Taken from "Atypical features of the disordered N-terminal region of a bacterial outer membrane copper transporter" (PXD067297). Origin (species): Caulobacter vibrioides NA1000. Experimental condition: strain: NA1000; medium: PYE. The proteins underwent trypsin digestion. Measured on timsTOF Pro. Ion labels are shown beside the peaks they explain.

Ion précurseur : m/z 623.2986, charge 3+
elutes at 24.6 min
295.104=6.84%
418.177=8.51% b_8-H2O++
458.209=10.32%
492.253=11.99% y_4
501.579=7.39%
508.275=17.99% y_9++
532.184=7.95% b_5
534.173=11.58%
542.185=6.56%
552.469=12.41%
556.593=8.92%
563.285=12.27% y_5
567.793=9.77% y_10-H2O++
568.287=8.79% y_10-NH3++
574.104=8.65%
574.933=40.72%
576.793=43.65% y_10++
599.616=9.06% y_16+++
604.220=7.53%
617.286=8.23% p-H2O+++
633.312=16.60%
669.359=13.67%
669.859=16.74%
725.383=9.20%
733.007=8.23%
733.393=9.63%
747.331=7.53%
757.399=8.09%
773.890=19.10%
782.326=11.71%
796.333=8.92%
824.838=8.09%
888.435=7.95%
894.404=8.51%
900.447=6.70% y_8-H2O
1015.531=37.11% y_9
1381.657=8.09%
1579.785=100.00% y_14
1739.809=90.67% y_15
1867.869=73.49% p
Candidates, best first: {"AGC[Carbamidomethyl]DQALHPVQQAMVDK": "90%"}
PTMs: carbamidomethylation on C3 | Theoretical neutral mass: 1866.8717 Da | Precursor mass error: +1.2 ppm | Bonds covered: 8 of 16 | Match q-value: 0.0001 | Source protein: Xanthine dehydrogenase small subunit (CCNA_02702, A0A0H3CB95) | Protein positions: 92-108 | Taxon: Caulobacter vibrioides